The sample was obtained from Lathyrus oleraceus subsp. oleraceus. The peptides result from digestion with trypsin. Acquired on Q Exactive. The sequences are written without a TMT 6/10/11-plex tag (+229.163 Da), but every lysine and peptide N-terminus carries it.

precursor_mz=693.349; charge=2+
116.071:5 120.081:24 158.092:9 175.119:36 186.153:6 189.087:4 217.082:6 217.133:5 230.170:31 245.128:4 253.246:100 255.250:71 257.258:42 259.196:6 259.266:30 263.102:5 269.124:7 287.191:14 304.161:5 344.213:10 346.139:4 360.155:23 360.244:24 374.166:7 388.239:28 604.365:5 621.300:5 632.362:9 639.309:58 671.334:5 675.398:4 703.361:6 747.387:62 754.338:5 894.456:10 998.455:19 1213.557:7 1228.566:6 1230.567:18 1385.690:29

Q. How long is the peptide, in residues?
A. A total of 10 residues.

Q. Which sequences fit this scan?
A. GTPFDFTSER
How sure: 0.99
Other contenders: n/a

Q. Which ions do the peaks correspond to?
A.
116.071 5 unknown
120.081 24 imm. F
158.092 9 y1-NH3
175.119 36 y1
186.153 6 unknown
189.087 4 int TS
217.082 6 int SE
217.133 5 int PF-CO
230.170 31 tag ion
245.128 4 int PF
253.246 100 unknown
255.250 71 unknown
257.258 42 unknown
259.196 6 a1
259.266 30 unknown
263.102 5 int FD
269.124 7 unknown
287.191 14 b1
304.161 5 y2
344.213 10 unknown
346.139 4 unknown
360.155 23 int PFD
360.244 24 a2
374.166 7 y3-NH3
388.239 28 b2
604.365 5 a4
621.300 5 y5-H2O
632.362 9 b4
639.309 58 y5
671.334 5 unknown
675.398 4 unknown
703.361 6 unknown
747.387 62 b5
754.338 5 y6
894.456 10 b6
998.455 19 y8
1213.557 7 unknown
1228.566 6 unknown
1230.567 18 unknown
1385.690 29 p

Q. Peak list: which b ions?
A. b1, b2, b4, b5 and b6.

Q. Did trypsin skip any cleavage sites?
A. It has none.

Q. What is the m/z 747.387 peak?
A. The peak at m/z 747.387 is b5: the first 5 residues (GTPFD), charge 1+.

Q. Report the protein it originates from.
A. Aldose 1-epimerase (KIW84_010805, A0A9D4YN18, Pisum sativum), residues 211 to 220.